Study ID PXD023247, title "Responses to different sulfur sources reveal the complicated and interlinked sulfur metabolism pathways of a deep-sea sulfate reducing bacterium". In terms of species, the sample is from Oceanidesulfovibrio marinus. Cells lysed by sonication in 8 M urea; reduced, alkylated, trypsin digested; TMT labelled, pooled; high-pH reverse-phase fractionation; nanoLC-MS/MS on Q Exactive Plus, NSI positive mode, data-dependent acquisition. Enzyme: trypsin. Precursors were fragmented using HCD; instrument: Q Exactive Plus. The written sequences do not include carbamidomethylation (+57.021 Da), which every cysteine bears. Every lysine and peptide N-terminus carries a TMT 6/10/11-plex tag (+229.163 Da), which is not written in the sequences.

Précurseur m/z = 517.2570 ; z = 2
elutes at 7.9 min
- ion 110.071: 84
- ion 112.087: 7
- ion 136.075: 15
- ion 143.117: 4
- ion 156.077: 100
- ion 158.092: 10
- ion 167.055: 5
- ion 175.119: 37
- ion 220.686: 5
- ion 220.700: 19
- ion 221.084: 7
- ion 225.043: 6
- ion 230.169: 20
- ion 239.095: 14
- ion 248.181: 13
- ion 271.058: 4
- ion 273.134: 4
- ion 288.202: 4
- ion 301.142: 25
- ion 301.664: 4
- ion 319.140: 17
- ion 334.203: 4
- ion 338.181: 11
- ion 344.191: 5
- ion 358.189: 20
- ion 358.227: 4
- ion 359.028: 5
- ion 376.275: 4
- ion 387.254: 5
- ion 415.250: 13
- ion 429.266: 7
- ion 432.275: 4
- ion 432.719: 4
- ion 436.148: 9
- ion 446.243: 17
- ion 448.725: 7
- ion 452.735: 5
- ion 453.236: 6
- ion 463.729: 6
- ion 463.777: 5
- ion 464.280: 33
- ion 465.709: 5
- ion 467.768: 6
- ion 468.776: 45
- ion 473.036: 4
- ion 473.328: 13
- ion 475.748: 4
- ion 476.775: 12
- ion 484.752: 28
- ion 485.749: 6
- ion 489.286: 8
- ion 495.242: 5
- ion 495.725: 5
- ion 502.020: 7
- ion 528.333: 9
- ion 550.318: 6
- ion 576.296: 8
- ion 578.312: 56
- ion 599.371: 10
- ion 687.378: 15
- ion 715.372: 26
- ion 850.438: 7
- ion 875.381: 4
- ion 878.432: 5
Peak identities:
m/z 156.077: y1
m/z 319.140: y2
m/z 415.250: b3
m/z 578.312: b4
m/z 715.372: b5
m/z 358.189: b5^2
m/z 878.432: b6
m/z 387.254: a3
m/z 550.318: a4
m/z 687.378: a5
m/z 850.438: a6
m/z 110.071: imm(H)
m/z 136.075: imm(Y)
m/z 230.169: tag ion
Shortlist:
#1 GGAYHYH, likely, 75%
Precursor neutral mass: 1032.499 Da